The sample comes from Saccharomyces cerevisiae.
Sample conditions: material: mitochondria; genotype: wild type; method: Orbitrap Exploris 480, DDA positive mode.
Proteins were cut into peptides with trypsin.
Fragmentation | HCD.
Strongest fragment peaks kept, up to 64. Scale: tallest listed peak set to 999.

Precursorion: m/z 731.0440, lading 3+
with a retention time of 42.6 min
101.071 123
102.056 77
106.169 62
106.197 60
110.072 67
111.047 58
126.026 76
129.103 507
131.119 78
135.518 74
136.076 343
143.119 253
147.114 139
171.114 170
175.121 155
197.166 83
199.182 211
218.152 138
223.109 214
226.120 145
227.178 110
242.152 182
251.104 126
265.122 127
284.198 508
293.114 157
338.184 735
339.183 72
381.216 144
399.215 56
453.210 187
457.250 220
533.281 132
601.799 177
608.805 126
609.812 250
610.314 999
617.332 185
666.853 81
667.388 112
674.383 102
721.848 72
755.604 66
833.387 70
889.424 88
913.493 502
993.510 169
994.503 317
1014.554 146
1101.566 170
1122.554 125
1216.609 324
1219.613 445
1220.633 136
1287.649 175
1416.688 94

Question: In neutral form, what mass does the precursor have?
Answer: Neutral mass = 3 × (m/z − 1.00728) = 2190.110 Da.

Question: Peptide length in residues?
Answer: 20 residues.

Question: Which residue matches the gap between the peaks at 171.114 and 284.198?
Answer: The difference is 113.084, which corresponds to leucine or isoleucine (L/I), residue mass 113.084.

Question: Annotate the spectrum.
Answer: 147.114 = y1, 218.152 = y2, 381.216 = y3, 913.493 = y8, 457.250 = y8++, 1014.554 = y9, 1101.566 = y10, 1216.609 = y11, 608.805 = y11++, 1287.649 = y12, 1416.688 = y13, 171.114 = b2, 284.198 = b3, 129.103 = y1-H2O, 889.424 = y16-NH3++, 143.119 = a2, 101.071 = Imm-Q, 102.056 = Imm-E, 110.072 = Imm-H, 136.076 = Imm-Y

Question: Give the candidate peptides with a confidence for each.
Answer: GLILQSYEAN(+0.98)STPAQHVYAK (prob. 99%)